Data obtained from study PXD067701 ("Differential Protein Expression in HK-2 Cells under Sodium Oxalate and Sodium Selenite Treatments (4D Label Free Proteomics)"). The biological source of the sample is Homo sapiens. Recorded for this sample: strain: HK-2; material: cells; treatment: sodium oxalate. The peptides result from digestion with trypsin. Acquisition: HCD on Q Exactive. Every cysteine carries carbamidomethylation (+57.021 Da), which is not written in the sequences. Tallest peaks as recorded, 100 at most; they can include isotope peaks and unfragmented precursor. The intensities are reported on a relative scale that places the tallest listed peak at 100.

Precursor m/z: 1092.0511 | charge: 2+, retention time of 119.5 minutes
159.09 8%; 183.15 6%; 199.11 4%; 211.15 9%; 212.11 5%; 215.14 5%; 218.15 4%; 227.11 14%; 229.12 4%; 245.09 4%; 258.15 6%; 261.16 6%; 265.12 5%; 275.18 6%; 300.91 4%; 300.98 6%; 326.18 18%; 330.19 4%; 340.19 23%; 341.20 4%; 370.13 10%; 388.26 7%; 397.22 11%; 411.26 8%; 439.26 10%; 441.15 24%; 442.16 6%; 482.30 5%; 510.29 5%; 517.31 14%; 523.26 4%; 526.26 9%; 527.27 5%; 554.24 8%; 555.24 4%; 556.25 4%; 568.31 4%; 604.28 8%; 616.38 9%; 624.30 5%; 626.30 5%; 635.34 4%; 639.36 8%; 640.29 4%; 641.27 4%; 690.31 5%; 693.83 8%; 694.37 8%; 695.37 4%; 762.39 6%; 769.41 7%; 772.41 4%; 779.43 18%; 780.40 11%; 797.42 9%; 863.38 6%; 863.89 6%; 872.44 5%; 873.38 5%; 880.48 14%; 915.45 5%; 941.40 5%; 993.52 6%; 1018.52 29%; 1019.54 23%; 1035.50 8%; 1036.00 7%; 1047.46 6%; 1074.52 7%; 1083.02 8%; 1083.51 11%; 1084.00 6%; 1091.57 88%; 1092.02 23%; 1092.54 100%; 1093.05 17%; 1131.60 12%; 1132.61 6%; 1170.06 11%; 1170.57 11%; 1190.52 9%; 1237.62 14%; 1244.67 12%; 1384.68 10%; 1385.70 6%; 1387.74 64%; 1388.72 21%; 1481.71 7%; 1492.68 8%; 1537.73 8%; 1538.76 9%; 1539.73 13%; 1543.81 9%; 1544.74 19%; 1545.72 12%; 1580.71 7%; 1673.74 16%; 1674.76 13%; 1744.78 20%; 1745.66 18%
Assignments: 275.18 -> y(2)+ +QK, 388.26 -> y(3)+ +L, 517.31 -> y(4)+ +E, 616.38 -> y(5)+ +V, 779.43 -> y(6)+ +Y, 880.48 -> y(7)+ +T, 1237.62 -> y(10)+ +DEI, 1384.68 -> y(11)+ +F, 1544.74 -> y(12)+ +C, 1744.78 -> y(14)+ +AE, 1035.50 -> y(17)++ +PEV, 211.15 -> b(2)+ +LP, 340.19 -> b(3)+ +E, 439.26 -> b(4)+ +V, 510.29 -> b(5)+ +A, 1190.52 -> b(10)+, 258.15 -> y(2)-NH3+, 183.15 -> a(2)+, 411.26 -> a(4)+, 482.30 -> a(5)+, 1083.02 -> parent-H2O++, 526.26 -> int. PEVAE, 341.20 -> b(3)+ isotope, 1036.00 -> y(17)++ isotope, 1083.51 -> parent-H2O++ isotope
Assignment: LPEVAECFDEITYVELQK (prob. 0.99)
Modified residues: only the fixed ones; Elemental formula: C98H151N21O33S; Precursor error: +17.1 ppm; Explained intensity: 23%; Cleavages seen: 15 of 17; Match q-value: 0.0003; Order not shown by the fragments: D9-E10, Q17-K18